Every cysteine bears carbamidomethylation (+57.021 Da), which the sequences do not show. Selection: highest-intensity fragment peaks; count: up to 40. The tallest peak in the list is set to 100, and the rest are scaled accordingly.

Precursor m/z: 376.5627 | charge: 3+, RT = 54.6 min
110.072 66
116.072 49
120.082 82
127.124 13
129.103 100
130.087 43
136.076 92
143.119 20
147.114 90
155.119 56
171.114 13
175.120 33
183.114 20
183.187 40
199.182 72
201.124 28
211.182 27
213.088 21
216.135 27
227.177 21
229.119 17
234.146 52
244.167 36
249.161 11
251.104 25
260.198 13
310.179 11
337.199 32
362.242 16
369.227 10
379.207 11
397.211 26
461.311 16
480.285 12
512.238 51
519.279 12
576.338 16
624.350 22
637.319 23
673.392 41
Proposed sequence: LLLDPDVSKK
Reliability: 98%
Elemental formula: C51H90N12O16 | Precursor mass error: +5.8 ppm | Intensity explained: 33% | Backbone bonds with an ion: 6 of 9 | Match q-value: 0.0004 | Source protein: Solute carrier family 66 member 3 (CAALFM_C203290WA, A0A1D8PGX4) | Protein positions: 11-20 | Neutral mass: 1126.666 Da | Order not shown by the fragments: L3-D4, S8-K9
Fragment matches: 147.11 y(1) +K, 362.24 y(3) +SK, 461.31 y(4) +V, 576.34 y(5) +D, 673.39 y(6) +P, 337.20 y(6)^2, 227.18 b(2) +LL, 129.10 y(1)-H2O, 130.09 y(1)-NH3, 199.18 a(2)

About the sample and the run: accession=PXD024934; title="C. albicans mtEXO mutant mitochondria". Source species: Candida albicans. Protein cleavage by trypsin. Recorded with HCD fragmentation (instrument: LTQ Orbitrap Elite).